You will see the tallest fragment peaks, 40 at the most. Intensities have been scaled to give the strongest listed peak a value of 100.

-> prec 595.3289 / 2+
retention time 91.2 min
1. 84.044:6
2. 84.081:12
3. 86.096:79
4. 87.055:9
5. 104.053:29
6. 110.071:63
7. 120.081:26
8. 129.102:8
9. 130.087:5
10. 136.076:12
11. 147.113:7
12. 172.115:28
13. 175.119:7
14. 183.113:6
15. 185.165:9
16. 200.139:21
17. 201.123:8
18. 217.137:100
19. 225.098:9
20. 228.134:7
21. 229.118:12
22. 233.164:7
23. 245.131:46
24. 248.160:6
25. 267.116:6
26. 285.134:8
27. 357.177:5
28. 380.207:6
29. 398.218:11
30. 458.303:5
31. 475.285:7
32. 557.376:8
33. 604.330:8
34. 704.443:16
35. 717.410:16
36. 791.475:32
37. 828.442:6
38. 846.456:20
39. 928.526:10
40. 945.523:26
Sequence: MLVEIENLTK
Assignment confidence: moderate
Other candidates: MIVEIENLTK [very low]
Measured neutral mass: 1188.643 Da
Fragment annotation (best match): a2 at 217.137, imm(L/I) at 86.096, b2 at 245.131, imm(M) at 104.053, y8 at 945.523, int. NL-CO at 200.139, y7 at 846.456, y6 at 717.410, imm(K-NH3) at 84.081, int. VE at 229.118, imm(N) at 87.055, y1-H2O at 129.102, int. VE-CO at 201.123, y5 at 604.330, y1 at 147.113, int. NL at 228.134, y4 at 475.285, y2 at 248.160, imm(E-H2O) at 84.044, y7-H2O at 828.442, int. IEN at 357.177, y1-NH3 at 130.087
Another precursor seems to contribute: LFHSFVILGR, charge 2, m/z 594.85; its peaks: y1 at 175.119, b3 at 398.218, y5 at 557.376, y6 at 704.443, y7 at 791.475

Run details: Cleavage enzyme: trypsin.